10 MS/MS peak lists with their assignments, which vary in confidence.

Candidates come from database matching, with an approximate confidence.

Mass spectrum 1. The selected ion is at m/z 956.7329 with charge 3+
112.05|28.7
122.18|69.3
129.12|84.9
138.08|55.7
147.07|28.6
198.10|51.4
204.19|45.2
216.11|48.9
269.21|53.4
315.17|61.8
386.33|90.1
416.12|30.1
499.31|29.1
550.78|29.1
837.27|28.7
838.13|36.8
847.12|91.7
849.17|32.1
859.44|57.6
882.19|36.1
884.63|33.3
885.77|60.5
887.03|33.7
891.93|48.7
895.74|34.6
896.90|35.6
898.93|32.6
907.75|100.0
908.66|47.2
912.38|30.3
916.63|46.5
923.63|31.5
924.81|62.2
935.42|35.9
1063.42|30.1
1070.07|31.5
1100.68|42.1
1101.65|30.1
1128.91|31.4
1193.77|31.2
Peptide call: no peptide assigned

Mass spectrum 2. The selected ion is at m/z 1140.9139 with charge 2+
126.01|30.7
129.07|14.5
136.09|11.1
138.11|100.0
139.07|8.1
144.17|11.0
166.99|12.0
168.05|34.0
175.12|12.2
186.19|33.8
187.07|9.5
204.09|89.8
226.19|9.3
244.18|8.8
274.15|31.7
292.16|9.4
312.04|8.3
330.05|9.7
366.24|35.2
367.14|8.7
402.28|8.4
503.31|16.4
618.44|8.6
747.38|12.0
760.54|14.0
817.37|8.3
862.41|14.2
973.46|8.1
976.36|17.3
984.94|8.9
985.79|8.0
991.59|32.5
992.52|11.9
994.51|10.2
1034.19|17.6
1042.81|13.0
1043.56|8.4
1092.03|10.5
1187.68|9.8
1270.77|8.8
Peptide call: ES[Phospho]S[Phospho]ESTNTT[Phospho]IEDEDTKVR
Confidence in the match: 0.15
Runners-up: ES[Phospho]S[Phospho]ESTNT[Phospho]TIEDEDTKVR (prob. 0.10); ES[Phospho]S[Phospho]ES[Phospho]TNTTIEDEDTKVR (prob. 0.10); ES[Phospho]S[Phospho]EST[Phospho]NTTIEDEDTKVR (prob. 0.05); another sequence or form (prob. 0.60)
Peaks accounted for for the leading candidate: 175.12 y1+ | 274.15 y2+ | 366.24 b3-H3PO4+ | 367.14 b3-H3PO4+ M+1 | 402.28 y3+ | 503.31 y4+ | 618.44 y5+ | 747.38 y6+ | 862.41 y7+ | 973.46 y8-H2O+ | 991.59 y8+ | 992.52 y8+ M+1 | 1092.03 precursor-H3PO4++ | 1187.68 y10-H3PO4+

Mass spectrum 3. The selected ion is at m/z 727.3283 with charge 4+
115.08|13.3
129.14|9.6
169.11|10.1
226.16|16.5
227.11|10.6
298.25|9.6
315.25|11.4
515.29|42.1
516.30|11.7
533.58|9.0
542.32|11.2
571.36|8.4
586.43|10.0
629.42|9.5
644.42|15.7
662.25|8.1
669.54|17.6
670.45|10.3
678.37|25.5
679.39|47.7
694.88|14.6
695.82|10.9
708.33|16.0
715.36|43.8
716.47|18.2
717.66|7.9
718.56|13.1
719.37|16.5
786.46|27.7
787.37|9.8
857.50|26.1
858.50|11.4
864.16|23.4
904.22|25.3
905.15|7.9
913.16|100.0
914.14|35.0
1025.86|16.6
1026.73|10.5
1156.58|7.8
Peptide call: no reliable match

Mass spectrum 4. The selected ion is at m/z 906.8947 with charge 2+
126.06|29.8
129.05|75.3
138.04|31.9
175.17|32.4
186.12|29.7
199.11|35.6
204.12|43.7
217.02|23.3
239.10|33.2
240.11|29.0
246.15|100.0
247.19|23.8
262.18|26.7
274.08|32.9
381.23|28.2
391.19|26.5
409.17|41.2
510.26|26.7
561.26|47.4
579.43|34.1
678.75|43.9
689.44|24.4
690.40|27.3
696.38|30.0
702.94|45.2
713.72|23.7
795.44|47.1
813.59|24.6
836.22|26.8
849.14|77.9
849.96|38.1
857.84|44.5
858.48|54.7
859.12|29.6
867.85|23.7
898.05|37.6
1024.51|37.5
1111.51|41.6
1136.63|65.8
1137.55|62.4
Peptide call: AVTHTS[Phospho]PEDVSFAESR
Confidence in the match: 0.95
Runners-up: nothing close
Bonds covered: 8 of 15 | From protein: Tubulin-specific chaperone D (TBCD, Q9BTW9) | Protein positions: 800-815
Peaks accounted for: 175.17 y1+ | 262.18 y2+ | 381.23 a4+ | 391.19 y3+ | 409.17 b4+ | 510.26 b5+ | 579.43 b6-H3PO4+ | 696.38 y6+ | 702.94 y12++ | 795.44 y7+ | 857.84 precursor-H3PO4++ | 898.05 precursor-H2O++ | 1136.63 y10+

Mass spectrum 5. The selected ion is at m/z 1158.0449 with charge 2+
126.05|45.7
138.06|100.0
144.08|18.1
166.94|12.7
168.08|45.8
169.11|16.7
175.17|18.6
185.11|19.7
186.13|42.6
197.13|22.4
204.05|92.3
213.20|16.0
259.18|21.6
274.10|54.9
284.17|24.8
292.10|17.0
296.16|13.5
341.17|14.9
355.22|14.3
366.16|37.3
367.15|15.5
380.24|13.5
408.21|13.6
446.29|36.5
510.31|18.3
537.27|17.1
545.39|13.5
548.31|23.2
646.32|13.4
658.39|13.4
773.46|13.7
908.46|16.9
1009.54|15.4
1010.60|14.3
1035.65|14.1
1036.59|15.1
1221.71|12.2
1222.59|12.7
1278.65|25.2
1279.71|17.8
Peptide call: VLAAGSS[Phospho]LEEGGEFDDLVSALR
Confidence in the match: 0.55
Runners-up: VLAAGS[Phospho]SLEEGGEFDDLVSALR (prob. 0.40)
From protein: Disheveled-associated activator of morphogenesis 2 (DAAM2, Q86T65) | Protein positions: 1010-1031
Peaks accounted for for the leading candidate: 175.17 y1+ | 185.11 a2+ | 213.20 b2+ | 284.17 b3+ | 341.17 y3-H2O+ | 355.22 b4+ | 446.29 y4+ | 545.39 y5+ | 658.39 y6+ | 773.46 y7+ | 908.46 b9+ | 1009.54 a10+ | 1035.65 y9+ | 1221.71 y11+ | 1278.65 y12+ | 1279.71 y12+ M+1

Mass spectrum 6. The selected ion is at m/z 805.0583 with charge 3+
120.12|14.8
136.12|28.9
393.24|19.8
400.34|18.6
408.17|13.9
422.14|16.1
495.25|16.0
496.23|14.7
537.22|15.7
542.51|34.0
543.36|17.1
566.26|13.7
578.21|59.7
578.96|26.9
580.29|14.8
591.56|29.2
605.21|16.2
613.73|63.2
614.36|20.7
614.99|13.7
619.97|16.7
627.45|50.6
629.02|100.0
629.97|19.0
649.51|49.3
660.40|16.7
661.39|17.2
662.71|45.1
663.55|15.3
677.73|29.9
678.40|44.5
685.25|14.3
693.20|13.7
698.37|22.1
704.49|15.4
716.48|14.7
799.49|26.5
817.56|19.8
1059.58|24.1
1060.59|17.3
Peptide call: unassigned

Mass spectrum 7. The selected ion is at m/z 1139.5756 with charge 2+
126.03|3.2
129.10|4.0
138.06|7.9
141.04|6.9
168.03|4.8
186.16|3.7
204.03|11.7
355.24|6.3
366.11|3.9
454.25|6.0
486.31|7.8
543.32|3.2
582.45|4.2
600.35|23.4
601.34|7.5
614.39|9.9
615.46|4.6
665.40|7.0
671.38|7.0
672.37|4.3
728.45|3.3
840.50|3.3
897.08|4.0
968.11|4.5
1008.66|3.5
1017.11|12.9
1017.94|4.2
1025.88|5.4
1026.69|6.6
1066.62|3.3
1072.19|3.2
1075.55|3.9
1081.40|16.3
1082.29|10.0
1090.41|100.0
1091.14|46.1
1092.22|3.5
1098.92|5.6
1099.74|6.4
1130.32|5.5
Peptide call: none found

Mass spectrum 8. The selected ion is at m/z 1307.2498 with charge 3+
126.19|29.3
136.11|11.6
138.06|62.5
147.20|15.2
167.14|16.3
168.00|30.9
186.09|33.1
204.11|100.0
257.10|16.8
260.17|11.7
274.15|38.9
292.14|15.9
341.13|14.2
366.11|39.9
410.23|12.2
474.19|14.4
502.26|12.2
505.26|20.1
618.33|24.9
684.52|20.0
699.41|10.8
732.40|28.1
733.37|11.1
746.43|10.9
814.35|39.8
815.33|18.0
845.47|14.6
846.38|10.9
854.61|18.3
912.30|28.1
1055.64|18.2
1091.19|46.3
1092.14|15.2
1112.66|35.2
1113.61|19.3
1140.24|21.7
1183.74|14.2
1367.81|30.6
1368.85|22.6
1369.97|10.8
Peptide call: no confident match

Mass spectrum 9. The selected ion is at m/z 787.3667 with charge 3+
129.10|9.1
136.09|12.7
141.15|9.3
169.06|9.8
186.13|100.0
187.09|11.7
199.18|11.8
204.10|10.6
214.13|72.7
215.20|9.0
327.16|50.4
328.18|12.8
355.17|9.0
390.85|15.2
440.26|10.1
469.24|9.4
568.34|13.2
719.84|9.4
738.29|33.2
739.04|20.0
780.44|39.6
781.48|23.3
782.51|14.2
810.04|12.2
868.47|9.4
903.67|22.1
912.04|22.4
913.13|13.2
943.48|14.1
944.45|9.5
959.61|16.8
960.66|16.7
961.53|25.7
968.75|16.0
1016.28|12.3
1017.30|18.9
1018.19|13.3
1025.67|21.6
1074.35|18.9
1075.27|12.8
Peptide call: none found

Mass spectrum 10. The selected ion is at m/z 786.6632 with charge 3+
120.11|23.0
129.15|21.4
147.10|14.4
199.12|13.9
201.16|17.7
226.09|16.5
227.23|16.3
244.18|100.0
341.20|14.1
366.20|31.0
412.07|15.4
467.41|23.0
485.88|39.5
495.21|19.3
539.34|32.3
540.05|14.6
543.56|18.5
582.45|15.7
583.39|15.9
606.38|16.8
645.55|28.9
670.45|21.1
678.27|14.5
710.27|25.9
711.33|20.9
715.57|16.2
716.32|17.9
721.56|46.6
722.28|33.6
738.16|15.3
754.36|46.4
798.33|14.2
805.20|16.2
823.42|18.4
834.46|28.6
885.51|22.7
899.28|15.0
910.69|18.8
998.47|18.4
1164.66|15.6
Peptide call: DLHESS[Phospho]FSLSGS[Phospho]QIDDHVPK
Confidence in the match: 0.30
Runners-up: DLHES[Phospho]SFSLSGS[Phospho]QIDDHVPK (prob. 0.25); DLHESSFS[Phospho]LSGS[Phospho]QIDDHVPK (prob. 0.15); DLHESS[Phospho]FSLS[Phospho]GSQIDDHVPK (prob. 0.10); another sequence or form (prob. 0.20)
Peaks accounted for for the leading candidate: 120.11 imm. F | 129.15 y1-H2O+ | 147.10 y1+ | 201.16 a2+ | 226.09 y2-H2O+ | 244.18 y2+ | 366.20 b3+ | 495.21 b4+ | 539.34 y10-H3PO4++ | 543.56 b10-H3PO4++ | 710.27 y6+ | 738.16 b19+++ | 754.36 precursor-H3PO4+++ | 798.33 b7-H3PO4+ | 805.20 y14++ | 823.42 y7+ | 998.47 b9-H3PO4+

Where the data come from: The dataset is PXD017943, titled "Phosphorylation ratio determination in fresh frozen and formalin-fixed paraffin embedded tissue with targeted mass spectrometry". Biological source: Homo sapiens. Data were collected on Orbitrap Fusion Lumos. Fragments were measured at unit resolution, so match them within 0.5 m/z.